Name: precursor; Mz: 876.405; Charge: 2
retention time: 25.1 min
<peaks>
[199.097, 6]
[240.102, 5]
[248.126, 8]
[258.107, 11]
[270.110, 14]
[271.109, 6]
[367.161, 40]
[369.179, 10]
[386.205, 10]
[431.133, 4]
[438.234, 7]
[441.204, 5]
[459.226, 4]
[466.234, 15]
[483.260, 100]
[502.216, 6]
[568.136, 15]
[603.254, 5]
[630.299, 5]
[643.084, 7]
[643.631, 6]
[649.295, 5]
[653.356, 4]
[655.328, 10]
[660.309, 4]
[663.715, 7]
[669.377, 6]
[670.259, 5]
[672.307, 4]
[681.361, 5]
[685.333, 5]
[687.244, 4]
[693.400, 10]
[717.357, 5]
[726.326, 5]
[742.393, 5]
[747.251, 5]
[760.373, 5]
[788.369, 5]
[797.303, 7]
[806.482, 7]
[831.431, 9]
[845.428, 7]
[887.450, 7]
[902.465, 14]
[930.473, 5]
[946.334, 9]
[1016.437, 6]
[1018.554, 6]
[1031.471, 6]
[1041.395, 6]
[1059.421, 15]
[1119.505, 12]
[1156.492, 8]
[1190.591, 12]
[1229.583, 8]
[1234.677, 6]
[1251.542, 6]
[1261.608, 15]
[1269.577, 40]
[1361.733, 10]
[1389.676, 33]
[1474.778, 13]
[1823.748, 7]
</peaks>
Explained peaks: 386.205 y4 | 483.260 y5 | 693.400 y7 | 806.482 y8 | 946.334 b9 | 1059.421 b10 | 1251.542 b12-H2O | 270.110 internal-PGD | 367.161 internal-PPGD
Candidates: {"EEGEAGDEELPLPPGDV-(-0.98)": 0.90}
Elemental formula: C74H114N18O31
Calculated mass: 1750.7897 Da
Intensity explained: 32%
Cleavages seen: 4 of 16
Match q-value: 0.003
Observed mass: 1750.795 Da

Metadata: Organism: Homo sapiens. Experimental condition: run type: fraction series; strain: IHW09023; material: HLA-homozygous B lymphoblastoid cells; medium: RPMI with 15% fetal bovine serum and sodium pyruvate; extract: HLA-DQ-bound peptides (SPVL3 antibody affinity eluate); fraction: RP-HPLC fraction 21. The peptides were analyzed without enzymatic digestion. The measurements were made on TripleTOF 5600.